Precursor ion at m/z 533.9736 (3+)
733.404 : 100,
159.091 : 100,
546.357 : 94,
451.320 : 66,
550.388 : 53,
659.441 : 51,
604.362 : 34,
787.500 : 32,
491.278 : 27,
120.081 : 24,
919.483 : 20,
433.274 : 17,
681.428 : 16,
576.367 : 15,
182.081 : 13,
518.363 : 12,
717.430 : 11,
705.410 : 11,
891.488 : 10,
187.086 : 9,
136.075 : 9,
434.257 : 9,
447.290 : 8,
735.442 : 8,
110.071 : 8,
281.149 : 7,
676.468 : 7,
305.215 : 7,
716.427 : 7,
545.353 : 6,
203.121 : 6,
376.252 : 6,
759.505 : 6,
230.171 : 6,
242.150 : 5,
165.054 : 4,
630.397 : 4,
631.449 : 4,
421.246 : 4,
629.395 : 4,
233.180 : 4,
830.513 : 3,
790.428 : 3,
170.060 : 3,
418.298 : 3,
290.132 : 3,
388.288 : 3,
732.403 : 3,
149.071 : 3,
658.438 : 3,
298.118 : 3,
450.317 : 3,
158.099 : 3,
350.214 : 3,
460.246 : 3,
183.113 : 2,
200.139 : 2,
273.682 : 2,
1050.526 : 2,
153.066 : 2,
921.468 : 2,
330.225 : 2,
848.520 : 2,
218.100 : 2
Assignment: (tmtpro)-EGIEWMVK(tmtpro)
Confidence: secure
Modified residues: a TMTpro tag on the N-terminus and a TMTpro tag on K8; Bonds covered: 7 of 7; Species: Homo sapiens; Order not shown by the fragments: none
Explained peaks:
733.404 → b4
159.091 → Imm-W
451.320 → y1
550.388 → y2
604.362 → b3
491.278 → b2
919.483 → b5
681.428 → y3
576.367 → a3
705.410 → a4
891.488 → a5
434.257 → b1
305.215 → tag ion
1050.526 → b6

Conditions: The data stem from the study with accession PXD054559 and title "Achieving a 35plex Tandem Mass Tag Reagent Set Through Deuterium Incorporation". The sample derives from Homo sapiens. Sample conditions: material: cells. For digestion, trypsin was used. The technique used to fragment the peptides was HCD.